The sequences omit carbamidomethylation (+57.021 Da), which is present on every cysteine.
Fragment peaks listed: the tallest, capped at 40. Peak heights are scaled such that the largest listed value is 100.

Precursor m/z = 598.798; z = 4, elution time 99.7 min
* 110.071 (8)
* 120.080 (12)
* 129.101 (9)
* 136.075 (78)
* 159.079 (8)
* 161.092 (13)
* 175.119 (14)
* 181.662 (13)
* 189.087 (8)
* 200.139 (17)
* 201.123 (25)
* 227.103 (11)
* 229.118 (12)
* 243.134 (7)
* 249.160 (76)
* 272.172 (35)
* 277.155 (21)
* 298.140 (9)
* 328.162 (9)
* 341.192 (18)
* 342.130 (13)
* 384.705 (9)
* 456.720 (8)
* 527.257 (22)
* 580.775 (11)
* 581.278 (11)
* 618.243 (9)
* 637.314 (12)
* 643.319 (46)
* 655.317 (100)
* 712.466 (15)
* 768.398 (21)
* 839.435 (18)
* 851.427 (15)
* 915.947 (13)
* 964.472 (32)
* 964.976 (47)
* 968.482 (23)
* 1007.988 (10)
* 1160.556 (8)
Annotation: imm. H at 110.071; imm. F at 120.080; y1-H2O at 129.101; imm. Y at 136.075; internal-TS-CO at 161.092; internal-TS at 189.087; internal-PE at 227.103; internal-IE at 243.134; a2 at 249.160; b2 at 277.155; y7^2+ at 328.162; y3 at 341.192; internal-PED at 342.130; y8^2+ at 384.705; y5 at 527.257; internal-PEDFE at 618.243; y18^3+ at 643.319; y7 at 655.317; y8 at 768.398; y9 at 839.435; y16^2+ at 851.427; y17^2+ at 915.947; y18^2+ at 964.472; y18^2+ isotope at 964.976; y10 at 968.482; y19^2+ at 1007.988
Leading candidate: LYTSPEDFEKTIEALGAGEHGK, secure
Cleavages seen: 11 of 21
Protein: Fructose-bisphosphate aldolase (fba, P9WQA3)
Measured neutral mass: 2391.163 Da
Residues the ladder does not order: L1-Y2, D7-I12, G16-A17, G18-E19, H20-K22

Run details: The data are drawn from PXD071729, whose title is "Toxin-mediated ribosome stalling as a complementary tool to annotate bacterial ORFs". Taxon: Mycobacterium tuberculosis H37Rv. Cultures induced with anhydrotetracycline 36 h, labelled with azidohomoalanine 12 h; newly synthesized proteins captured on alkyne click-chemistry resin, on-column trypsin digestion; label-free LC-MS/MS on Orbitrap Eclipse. The peptides come from proteins digested with trypsin. Instrument used: Orbitrap Eclipse.